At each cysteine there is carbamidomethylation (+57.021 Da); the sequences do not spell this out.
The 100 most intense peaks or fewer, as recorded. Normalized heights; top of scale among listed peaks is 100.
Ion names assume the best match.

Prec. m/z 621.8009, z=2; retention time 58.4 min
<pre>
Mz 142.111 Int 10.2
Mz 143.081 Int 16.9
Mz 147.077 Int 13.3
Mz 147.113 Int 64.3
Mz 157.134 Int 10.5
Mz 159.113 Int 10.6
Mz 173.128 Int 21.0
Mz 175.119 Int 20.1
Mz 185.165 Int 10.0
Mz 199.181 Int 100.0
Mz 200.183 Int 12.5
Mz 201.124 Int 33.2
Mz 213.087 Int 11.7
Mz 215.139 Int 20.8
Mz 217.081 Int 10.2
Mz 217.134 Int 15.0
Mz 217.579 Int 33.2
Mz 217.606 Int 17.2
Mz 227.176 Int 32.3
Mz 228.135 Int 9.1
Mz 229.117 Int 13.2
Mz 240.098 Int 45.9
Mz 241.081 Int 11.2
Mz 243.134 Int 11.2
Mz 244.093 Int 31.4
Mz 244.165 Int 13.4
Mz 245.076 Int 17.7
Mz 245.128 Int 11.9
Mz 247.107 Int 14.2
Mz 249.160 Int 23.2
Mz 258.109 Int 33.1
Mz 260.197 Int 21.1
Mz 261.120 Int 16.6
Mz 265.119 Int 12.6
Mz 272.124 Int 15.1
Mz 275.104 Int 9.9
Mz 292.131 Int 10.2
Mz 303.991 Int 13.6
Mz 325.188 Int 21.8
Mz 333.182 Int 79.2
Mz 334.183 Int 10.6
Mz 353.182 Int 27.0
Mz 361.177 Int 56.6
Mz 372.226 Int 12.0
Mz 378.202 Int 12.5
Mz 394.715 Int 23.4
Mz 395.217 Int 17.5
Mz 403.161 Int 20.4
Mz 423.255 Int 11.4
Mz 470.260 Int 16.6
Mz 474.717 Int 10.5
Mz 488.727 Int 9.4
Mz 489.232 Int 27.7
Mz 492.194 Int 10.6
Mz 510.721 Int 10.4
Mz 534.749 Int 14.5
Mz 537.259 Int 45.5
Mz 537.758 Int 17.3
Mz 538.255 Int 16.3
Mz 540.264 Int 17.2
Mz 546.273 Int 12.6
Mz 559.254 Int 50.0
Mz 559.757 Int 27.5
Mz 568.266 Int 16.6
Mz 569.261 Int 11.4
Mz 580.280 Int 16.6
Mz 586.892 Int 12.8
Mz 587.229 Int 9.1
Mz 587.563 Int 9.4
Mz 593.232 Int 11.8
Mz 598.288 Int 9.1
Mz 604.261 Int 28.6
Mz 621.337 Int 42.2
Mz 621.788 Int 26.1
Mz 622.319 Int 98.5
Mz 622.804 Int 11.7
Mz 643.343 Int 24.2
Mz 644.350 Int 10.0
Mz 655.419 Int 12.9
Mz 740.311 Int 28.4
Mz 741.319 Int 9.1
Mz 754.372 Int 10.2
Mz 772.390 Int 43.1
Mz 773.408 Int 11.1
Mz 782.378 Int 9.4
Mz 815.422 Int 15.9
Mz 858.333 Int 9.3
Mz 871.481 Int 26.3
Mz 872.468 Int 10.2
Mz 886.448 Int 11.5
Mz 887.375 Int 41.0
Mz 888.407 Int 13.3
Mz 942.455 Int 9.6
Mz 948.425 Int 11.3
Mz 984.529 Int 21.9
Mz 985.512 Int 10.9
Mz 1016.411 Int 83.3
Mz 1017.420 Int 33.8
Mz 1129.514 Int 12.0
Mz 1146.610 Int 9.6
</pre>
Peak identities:
ion	m/z
y1	175.12
a2	199.18
a2 13C	200.18
b2	227.18
y4	580.28
y5	740.31
y5 13C	741.32
y6	887.38
y7	1016.41
y7 13C	1017.42
y8	1129.51
ID: LIEFCYQNR
Confidence: 0.98
Elemental formula: C55H83N15O16S | Calculated monoisotopic mass: 1241.5863 Da | Mass error: +0.8 ppm | Explained intensity: 18% | Bonds covered: 6 of 8 | Observed mass: 1241.587 Da | Order not fixed by the main ion series: Y6-N8
Probably co-isolated: EQIVEGYYLK, charge 2, m/z 621.32; its peaks: y1 147.11, b2 258.11, y2 260.20, y3 423.26, b4 470.26, y5 643.34, y8 984.53

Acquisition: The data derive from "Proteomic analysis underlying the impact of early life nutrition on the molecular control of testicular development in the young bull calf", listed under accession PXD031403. The sample was taken from Bos taurus. Sample details: material: testes parenchyma. Digestion of the proteins employed trypsin. Instrument = Q Exactive; fragmentation = HCD.